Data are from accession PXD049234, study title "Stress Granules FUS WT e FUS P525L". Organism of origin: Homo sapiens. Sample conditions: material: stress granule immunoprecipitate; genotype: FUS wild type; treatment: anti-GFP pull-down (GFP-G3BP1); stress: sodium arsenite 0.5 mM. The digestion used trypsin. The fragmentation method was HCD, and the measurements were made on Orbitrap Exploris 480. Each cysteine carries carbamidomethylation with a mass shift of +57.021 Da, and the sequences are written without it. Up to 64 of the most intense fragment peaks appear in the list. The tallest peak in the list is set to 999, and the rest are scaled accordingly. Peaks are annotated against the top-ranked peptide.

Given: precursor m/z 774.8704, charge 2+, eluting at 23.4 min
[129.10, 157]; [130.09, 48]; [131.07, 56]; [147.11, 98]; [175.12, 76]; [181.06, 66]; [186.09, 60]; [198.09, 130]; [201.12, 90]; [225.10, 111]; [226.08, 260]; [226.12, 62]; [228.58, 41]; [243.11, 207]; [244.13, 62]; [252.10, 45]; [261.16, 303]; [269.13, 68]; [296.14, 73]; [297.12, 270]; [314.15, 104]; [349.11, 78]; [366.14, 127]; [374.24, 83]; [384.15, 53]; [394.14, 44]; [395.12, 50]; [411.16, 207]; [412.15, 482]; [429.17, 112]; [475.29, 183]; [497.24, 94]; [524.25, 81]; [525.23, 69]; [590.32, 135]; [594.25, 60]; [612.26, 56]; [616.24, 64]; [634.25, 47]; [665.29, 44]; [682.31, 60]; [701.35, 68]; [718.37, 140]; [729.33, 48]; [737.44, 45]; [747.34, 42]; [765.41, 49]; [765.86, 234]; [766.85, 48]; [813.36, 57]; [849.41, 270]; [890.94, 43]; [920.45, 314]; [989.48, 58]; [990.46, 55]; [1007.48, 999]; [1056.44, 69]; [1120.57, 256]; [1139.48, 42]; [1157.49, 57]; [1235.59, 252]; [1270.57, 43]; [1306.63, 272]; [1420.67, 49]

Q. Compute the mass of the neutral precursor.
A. Mass (neutral) 1547.726 Da, computed as (m/z − 1.00728) × 2.

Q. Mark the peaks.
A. 1007.48 = y9 | 412.15 = b4-NH3 | 920.45 = y8 | 261.16 = y2 | 1306.63 = y12 | 297.12 = b3-NH3 | 849.41 = y7 | 226.08 = b2-NH3 | 1120.57 = y10 | 1235.59 = y11 | 765.86 = precursor-H2O++ | 243.11 = b2 | 411.16 = b4-H2O | 475.29 = y4 | 129.10 = y1-H2O | 718.37 = y6 | 590.32 = y5 | 429.17 = b4 | 225.10 = b2-H2O | 314.15 = b3 | 147.11 = y1 | 201.12 = int. IS | 374.24 = y3 | 524.25 = b5-H2O | 296.14 = b3-H2O | 1056.44 = b10-H2O | 525.23 = b5-NH3 | 701.35 = y6-NH3 | 244.13 = y2-NH3 | 186.09 = int. NA | 682.31 = b7-H2O | 989.48 = y9-H2O | 813.36 = b8-H2O | 1157.49 = b11-H2O | 612.26 = b6-NH3 | 990.46 = y9-NH3 | 1420.67 = y13 | 130.09 = y1-NH3 | 1270.57 = b12-H2O

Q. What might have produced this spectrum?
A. QNADISAMQDTINK
Estimated probability: 99%

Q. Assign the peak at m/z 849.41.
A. Identity of m/z 849.41: y7 - the last 7 residues (MQDTINK), charge 1+.

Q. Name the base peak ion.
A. Peak m/z 1007.48 -> y9: the last 9 residues (SAMQDTINK), charge 1+.